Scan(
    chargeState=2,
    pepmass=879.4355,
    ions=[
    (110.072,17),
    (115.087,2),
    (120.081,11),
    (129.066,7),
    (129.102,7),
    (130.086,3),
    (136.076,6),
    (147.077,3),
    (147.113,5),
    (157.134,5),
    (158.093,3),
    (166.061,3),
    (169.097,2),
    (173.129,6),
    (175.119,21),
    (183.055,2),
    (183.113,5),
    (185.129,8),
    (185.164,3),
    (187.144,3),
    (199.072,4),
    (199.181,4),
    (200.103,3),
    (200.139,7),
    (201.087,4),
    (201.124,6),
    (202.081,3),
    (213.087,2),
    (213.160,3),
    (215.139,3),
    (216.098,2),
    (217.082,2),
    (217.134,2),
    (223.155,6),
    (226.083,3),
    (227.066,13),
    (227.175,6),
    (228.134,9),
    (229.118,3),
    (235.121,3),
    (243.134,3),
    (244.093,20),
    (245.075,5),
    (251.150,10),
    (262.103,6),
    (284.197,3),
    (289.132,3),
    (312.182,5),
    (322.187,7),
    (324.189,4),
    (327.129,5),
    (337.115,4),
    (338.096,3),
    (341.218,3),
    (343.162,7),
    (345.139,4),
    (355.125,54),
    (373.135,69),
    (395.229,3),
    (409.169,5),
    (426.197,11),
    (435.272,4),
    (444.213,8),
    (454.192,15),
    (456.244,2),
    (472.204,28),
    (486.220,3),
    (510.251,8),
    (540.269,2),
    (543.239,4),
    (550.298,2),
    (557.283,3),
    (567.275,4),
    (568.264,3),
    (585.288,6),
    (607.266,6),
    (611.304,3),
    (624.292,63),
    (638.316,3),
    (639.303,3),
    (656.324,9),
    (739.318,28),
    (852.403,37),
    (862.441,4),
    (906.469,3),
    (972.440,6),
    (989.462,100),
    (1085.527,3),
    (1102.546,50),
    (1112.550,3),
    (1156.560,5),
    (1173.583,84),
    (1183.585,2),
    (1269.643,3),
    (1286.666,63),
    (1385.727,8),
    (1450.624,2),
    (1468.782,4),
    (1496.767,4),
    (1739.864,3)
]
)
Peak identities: [(175.119, "y1"), (510.251, "y4"), (624.292, "y5"), (739.318, "y6"), (852.403, "y7"), (989.462, "y8"), (1102.546, "y9"), (1173.583, "y10"), (1286.666, "y11"), (1385.727, "y12"), (245.075, "b2"), (373.135, "b3"), (472.204, "b4"), (585.288, "b5"), (656.324, "b6"), (906.469, "b8"), (158.093, "y1-NH3"), (289.132, "y2-NH3"), (607.266, "y5-NH3"), (972.440, "y8-NH3"), (1085.527, "y9-NH3"), (1156.560, "y10-NH3"), (1269.643, "y11-NH3"), (1496.767, "y13-NH3"), (227.066, "b2-H2O"), (355.125, "b3-H2O"), (454.192, "b4-H2O"), (567.275, "b5-H2O"), (568.264, "b5-NH3"), (638.316, "b6-H2O"), (639.303, "b6-NH3"), (217.082, "a2"), (345.139, "a3"), (157.134, "internal-IA-CO"), (185.129, "internal-IA"), (185.164, "internal-VI-CO"), (200.139, "internal-QV-CO"), (201.124, "internal-ID-CO"), (213.160, "internal-VI"), (216.098, "internal-DQ-CO"), (223.155, "internal-LH-CO"), (228.134, "internal-QV"), (229.118, "internal-ID"), (244.093, "internal-DQ"), (251.150, "internal-LH"), (284.197, "internal-VIA"), (322.187, "internal-ALH"), (341.218, "internal-QVI"), (343.162, "internal-DQV"), (435.272, "internal-IALH"), (456.244, "internal-DQVI"), (110.072, "H immonium"), (120.081, "F immonium")]
Match: EDQVIALHIDNGFMR
Certainty: very strong, 99%
Molecular formula: C76H120N22O24S
Calculated monoisotopic mass: 1756.8567 Da
Matched intensity: 82%
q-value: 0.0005
Observed mass: 1756.856 Da
Stretches of unproven order: E1-D2, G12-M14

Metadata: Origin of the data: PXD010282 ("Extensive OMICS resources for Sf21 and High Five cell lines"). Organisms in this study: Spodoptera frugiperda and Trichoplusia ni. Recorded for this sample: strain: Sf21; material: cells; extract: tryptic peptides, high pH reversed-phase prefractionated; method: MaxQuant Andromeda peak list, HCD FTMS. Enzymatic digestion was performed using trypsin. Fragment m/z values are singly charged equivalents where a charge could be assigned, and as recorded otherwise.